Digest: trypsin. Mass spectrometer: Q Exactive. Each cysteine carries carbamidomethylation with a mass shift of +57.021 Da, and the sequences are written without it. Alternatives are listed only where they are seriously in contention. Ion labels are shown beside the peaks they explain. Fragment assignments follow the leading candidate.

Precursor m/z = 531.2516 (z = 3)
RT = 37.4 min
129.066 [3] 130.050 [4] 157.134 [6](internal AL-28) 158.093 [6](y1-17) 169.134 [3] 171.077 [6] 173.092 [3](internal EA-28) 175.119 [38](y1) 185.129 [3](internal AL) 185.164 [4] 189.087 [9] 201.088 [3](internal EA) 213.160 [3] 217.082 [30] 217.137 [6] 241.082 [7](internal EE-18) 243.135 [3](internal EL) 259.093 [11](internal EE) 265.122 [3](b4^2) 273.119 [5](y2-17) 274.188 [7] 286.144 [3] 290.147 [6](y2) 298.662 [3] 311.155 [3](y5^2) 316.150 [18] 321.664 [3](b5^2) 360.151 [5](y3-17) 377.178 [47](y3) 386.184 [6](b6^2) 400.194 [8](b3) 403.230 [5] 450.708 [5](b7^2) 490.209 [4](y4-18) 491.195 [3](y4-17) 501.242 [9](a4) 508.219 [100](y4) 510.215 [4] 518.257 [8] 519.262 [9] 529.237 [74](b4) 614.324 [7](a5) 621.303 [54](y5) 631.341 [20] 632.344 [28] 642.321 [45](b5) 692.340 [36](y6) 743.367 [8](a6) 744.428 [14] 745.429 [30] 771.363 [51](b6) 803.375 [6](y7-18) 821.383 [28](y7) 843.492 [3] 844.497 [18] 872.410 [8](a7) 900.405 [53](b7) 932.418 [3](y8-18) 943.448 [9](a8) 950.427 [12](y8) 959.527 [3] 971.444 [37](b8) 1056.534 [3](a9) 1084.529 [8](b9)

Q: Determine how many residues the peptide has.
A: The peptide has 13 residues.

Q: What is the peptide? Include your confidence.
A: RENELEEALMSDR [99%]
Apparently also in the isolation window: TDVLLDEVR (2+), giving b2 at 217.082, y2 at 274.188, b3 at 316.150, y3 at 403.230, y4 at 518.257, y5 at 631.341, y6 at 744.428, y7 at 843.492